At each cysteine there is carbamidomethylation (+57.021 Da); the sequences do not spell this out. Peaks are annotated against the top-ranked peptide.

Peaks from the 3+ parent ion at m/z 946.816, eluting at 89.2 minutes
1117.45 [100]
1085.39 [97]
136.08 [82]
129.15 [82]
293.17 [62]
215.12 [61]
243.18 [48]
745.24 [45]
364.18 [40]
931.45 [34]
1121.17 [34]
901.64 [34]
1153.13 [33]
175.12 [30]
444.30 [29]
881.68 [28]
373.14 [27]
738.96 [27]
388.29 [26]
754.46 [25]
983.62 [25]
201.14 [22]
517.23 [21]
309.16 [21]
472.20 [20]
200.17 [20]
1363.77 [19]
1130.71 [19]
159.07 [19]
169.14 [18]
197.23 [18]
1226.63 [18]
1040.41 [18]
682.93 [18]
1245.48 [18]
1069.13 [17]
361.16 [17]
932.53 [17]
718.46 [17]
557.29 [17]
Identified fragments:
- imm Y, 136.08
- y1, 175.12
- a2, 215.12
- b2, 243.18
- y5++, 309.16
- b3-H2O, 388.29
- b4-H2O, 517.23
- y20+++, 745.24
- y6, 754.46
- y15++, 881.68
- y16++, 931.45
- y18++, 1040.41
- y20++, 1117.45
- y10, 1226.63
- y11, 1363.77
First choice: EIYEAPGAM(+15.99)VLITAHTELEHVTLER
Estimated confidence: 0.90
Elemental formula: C125H200N32O41S; Calculated monoisotopic mass: 2837.4269 Da; Intensity explained: 44%; Bond coverage: 10 of 24; Source protein: Argininosuccinate synthase (argG, A0QYS6); Protein positions: 270-294; Taxon: Mycolicibacterium smegmatis; Observed mass: 2837.426 Da

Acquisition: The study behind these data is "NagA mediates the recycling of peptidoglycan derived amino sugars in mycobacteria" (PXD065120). Organism: Mycolicibacterium smegmatis. Recorded for this sample: material: whole cells; medium: Middlebrook 7H9; time: mid-exponential phase (OD600 0.8); genotype: wild type. The protease used was trypsin. Mass spectrometer: Orbitrap Fusion. Fragment m/z values are accurate only to about 0.5.